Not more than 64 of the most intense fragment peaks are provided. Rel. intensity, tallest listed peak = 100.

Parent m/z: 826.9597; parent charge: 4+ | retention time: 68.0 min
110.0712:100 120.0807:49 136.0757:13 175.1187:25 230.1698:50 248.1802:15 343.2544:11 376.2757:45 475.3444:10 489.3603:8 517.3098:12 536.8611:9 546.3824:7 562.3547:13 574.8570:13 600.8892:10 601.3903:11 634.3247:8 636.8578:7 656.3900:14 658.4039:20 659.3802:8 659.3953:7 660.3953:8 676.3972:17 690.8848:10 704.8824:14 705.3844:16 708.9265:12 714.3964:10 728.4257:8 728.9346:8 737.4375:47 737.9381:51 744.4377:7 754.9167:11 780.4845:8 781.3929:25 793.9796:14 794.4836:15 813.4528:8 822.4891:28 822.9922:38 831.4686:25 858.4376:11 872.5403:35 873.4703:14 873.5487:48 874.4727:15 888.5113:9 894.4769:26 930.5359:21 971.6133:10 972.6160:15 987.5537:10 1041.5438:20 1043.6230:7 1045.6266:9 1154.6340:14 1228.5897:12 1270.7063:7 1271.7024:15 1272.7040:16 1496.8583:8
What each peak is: 175.12 -> y1, 517.31 -> y5, 744.44 -> y7, 831.47 -> y8, 930.54 -> y9, 1043.62 -> y10, 536.86 -> b6++, 600.89 -> b7++, 658.40 -> b8++, 708.93 -> b9++, 737.44 -> b10++, 793.98 -> b11++, 822.49 -> b12++, 813.45 -> y8-H2O, 728.43 -> b10-H2O++, 230.17 -> cleaved tag, 601.39 -> b7++ M+1, 737.94 -> b10++ M+1, 794.48 -> b11++ M+1, 822.99 -> b12++ M+1
Possible identities:
#1 [TMT6plex]-K[TMT6plex]GTITIQDTGIGMTQEELVSNLGTIAR	confident, 99%
Mods: a TMT 6/10/11-plex tag on the N-terminus and a TMT 6/10/11-plex tag on K1
Formula: C136[13C]8H248N36[15N]2O47S
Monoisotopic mass: 3303.8114 Da
Precursor mass error: -0.5 ppm
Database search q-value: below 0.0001
Source protein: Heat shock protein 75 kDa, mitochondrial (Trap1, Q9CQN1)
Position in protein: 153-179
Species: Mus musculus
Observed mass: 3303.810 Da
Likely interfering peptide: [TMT6plex]-SDTTFLFLVGQDDHNWK[TMT6plex], 3+, precursor 827.77. Ions: 376.28 -> y1, 562.35 -> y2, 634.32 -> b4, 676.40 -> y3, 781.39 -> b5, 894.48 -> b6, 1041.54 -> b7, 1154.63 -> b8, 1228.59 -> y8

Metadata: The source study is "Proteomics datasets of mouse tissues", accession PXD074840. The material is from Mus musculus. The protein sample was treated with trypsin for digestion. Tandem mass spectra were obtained on Orbitrap Exploris 240 by means of HCD fragmentation.